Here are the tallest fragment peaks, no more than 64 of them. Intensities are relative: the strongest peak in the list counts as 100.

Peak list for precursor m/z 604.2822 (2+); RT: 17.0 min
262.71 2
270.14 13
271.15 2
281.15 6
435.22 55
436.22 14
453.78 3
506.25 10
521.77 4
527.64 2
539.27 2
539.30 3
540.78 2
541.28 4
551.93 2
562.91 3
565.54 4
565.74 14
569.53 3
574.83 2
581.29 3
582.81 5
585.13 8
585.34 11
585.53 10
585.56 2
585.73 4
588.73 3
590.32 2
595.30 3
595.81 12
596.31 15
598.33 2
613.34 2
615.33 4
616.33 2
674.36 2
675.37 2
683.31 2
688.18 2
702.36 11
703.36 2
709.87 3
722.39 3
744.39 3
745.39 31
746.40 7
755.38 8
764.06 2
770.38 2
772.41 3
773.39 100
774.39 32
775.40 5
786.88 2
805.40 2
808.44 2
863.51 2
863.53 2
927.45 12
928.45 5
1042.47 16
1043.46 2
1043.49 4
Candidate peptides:
* IRESESAPGDF	0.99
PTMs: none
Chemical formula: C51H78N14O20
Precursor mass error: -1.5 ppm
Share of listed intensity explained: 65%
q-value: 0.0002
Taxon: Homo sapiens
Order taken from the database: I1-R2, E3-S4, P8-G9
Peak labels: 270.14 [b2], 281.15 [y2], 435.22 [y4], 436.22 [y4 M+1], 506.25 [y5], 595.30 [prec-H2O 2+], 598.33 [b5-NH3], 615.33 [b5], 674.36 [a6], 702.36 [b6], 703.36 [b6 M+1], 722.39 [y7], 745.39 [a7], 755.38 [b7-H2O], 773.39 [b7], 774.39 [b7 M+1], 927.45 [b9], 928.45 [b9 M+1], 1042.47 [b10], 1043.46 [b10 M+1]

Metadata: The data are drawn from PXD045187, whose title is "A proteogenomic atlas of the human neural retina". The analysed material came from Homo sapiens. The sample: material: neural retina; clinical group: healthy (no visual impairment). Proteolytic enzyme: chymotrypsin. Analysis was carried out on timsTOF Pro 2. Low-resolution MS/MS; allow 0.5 m/z on fragment masses.